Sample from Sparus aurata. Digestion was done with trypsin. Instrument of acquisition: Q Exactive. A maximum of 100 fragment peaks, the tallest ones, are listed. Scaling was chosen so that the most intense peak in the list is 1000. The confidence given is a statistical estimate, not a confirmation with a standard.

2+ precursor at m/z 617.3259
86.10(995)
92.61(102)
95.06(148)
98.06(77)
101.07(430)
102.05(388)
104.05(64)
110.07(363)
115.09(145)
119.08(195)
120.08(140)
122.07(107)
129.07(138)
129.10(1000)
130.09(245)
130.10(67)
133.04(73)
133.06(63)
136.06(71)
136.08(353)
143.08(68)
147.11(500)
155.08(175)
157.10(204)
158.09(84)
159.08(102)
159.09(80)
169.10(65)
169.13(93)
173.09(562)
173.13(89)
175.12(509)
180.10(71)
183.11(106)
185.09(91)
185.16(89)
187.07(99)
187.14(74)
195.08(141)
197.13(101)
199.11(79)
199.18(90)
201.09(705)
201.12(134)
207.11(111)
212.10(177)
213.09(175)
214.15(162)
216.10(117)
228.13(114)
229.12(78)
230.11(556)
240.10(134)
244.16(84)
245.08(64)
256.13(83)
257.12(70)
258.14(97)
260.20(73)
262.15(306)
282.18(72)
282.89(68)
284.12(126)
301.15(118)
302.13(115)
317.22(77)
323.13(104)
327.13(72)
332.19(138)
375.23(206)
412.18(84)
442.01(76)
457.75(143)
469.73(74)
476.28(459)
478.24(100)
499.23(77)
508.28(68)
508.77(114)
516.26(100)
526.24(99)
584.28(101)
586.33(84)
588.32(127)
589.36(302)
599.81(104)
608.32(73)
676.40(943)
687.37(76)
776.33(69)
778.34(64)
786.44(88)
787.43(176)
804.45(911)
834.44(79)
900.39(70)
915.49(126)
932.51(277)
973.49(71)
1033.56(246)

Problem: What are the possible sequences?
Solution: {"AETQQSLTLSR": "99%"}

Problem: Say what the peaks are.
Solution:
m/z 175.12: y1+
m/z 262.15: y2+
m/z 375.23: y3+
m/z 476.28: y4+
m/z 589.36: y5+
m/z 676.40: y6+
m/z 804.45: y7+
m/z 932.51: y8+
m/z 1033.56: y9+
m/z 201.09: b2+
m/z 302.13: b3+
m/z 158.09: y1-NH3+
m/z 786.44: y7-H2O+
m/z 787.43: y7-NH3+
m/z 915.49: y8-NH3+
m/z 457.75: y8-H2O++
m/z 508.28: y9-H2O++
m/z 508.77: y9-NH3++
m/z 284.12: b3-H2O+
m/z 412.18: b4-H2O+
m/z 173.09: a2+
m/z 173.13: internal SL-CO
m/z 183.11: internal SL-H2O
m/z 201.12: internal SL
m/z 212.10: internal TQ-H2O
m/z 216.10: internal QS
m/z 230.11: internal TQ
m/z 257.12: internal QQ
m/z 86.10: L/I immonium
m/z 101.07: Q immonium
m/z 102.05: E immonium